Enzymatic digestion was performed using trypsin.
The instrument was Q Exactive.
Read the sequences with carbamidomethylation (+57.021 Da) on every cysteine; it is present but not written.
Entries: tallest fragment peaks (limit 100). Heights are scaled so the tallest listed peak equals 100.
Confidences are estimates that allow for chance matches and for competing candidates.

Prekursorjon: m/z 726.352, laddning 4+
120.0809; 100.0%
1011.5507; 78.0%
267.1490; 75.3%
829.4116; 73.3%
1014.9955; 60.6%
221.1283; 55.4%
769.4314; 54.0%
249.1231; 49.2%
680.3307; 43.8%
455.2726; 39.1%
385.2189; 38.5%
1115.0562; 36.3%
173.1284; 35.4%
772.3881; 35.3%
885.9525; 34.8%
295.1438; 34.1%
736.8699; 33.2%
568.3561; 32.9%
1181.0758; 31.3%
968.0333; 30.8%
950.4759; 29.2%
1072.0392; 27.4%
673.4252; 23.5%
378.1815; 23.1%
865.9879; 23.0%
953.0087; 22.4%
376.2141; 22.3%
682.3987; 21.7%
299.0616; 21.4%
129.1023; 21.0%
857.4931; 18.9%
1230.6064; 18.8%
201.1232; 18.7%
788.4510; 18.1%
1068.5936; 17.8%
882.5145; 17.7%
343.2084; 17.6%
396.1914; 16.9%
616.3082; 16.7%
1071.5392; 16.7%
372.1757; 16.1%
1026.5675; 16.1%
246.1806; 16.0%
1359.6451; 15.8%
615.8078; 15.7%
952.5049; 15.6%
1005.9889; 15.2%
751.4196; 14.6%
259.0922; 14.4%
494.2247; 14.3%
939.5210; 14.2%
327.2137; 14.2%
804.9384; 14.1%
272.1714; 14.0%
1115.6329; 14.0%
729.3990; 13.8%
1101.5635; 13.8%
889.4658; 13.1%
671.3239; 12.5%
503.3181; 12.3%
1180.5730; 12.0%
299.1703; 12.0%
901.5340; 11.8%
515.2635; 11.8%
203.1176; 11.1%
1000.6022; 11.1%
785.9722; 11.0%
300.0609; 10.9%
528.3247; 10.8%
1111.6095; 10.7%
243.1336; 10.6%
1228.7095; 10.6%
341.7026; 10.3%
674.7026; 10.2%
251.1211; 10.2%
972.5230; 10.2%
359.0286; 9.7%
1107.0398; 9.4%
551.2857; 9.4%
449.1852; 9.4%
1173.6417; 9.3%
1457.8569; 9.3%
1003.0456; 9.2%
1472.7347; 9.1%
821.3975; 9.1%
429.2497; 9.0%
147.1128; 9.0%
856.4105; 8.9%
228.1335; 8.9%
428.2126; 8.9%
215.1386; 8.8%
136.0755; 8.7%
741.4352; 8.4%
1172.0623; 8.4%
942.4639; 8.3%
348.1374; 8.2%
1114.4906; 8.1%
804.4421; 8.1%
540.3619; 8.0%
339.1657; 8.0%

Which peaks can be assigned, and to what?
120.0809 [F immonium]; 173.1284 [internal SI-CO]; 201.1232 [internal SI]; 215.1386 [internal IE-CO]; 221.1283 [internal FT-CO]; 228.1335 [internal IN]; 243.1336 [internal IE]; 249.1231 [internal FT]; 259.0922 [internal EE]; 267.1490 [a2]; 272.1714 [y2]; 295.1438 [b2]; 299.1703 [internal INA]; 343.2084 [y3]; 372.1757 [internal IEE]; 378.1815 [b3-H2O]; 396.1914 [b3]; 428.2126 [internal EINA]; 429.2497 [y8(2+)]; 515.2635 [y14(3+)]; 528.3247 [y5]; 551.2857 [y10(2+)]; 615.8078 [y11(2+)]; 616.3082 [y11(2+) iso1]; 671.3239 [y12-H2O(2+)]; 680.3307 [y12(2+)]; 729.3990 [y7]; 736.8699 [y13(2+)]; 772.3881 [y14(2+)]; 829.4116 [y15(2+)]; 856.4105 [b7-H2O]; 857.4931 [y8]; 885.9525 [y16(2+)]; 950.4759 [y17(2+)]; 972.5230 [y9]; 1005.9889 [y18-H2O(2+)]; 1014.9955 [y18(2+)]; 1071.5392 [y19(2+)]; 1072.0392 [y19(2+) iso1]; 1101.5635 [y10]; 1114.4906 [b9-H2O]; 1115.0562 [y20(2+)]; 1172.0623 [y21-NH3(2+)]; 1180.5730 [y21(2+)]; 1181.0758 [y21(2+) iso1]; 1230.6064 [y11]; 1472.7347 [y13]

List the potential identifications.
{"FFTFMSIEEINALEEEDKNSGKAPR": 0.99}

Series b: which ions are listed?
b2 and b3.

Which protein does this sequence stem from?
Tyrosine--tRNA ligase (tyrS, P0AGK0), residues 274 to 298.

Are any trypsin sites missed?
The sequence shows 2: after K18 and K22.